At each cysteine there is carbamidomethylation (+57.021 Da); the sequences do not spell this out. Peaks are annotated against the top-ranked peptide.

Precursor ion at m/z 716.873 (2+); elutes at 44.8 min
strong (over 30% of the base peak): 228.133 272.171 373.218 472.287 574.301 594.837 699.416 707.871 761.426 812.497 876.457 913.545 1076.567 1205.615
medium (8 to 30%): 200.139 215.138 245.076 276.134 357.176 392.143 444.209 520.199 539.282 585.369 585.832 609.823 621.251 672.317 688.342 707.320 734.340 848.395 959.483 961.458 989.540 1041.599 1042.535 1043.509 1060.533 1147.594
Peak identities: 272.171 y2, 373.218 y3, 472.287 y4, 585.369 y5, 699.416 y6, 812.497 y7, 913.545 y8, 1041.599 y9, 594.837 y10(2+), 245.076 b2, 392.143 b3, 520.199 b4, 621.251 b5, 734.340 b6, 961.458 b8, 1060.533 b9, 585.832 y10-H2O(2+), 1043.509 b9-NH3, 707.871 parent-H2O(2+), 200.139 internal-LN-CO, 215.138 internal-TL, 228.133 internal-LN, 276.134 internal-FQ
Proposed peptide: DEFQTLNIVTPR, secure, 99%
Modifications: none; Theoretical neutral mass: 1431.7358 Da; Bond coverage: 9 of 11; Observed mass: 1431.731 Da; Stretches of unproven order: D1-E2, P11-R12

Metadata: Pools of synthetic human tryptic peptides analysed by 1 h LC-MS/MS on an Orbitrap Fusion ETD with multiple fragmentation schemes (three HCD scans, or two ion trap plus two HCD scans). Conditions of this sample: run type: standard. Peptide fragmentation: HCD. Origin: chemical peptide synthesis.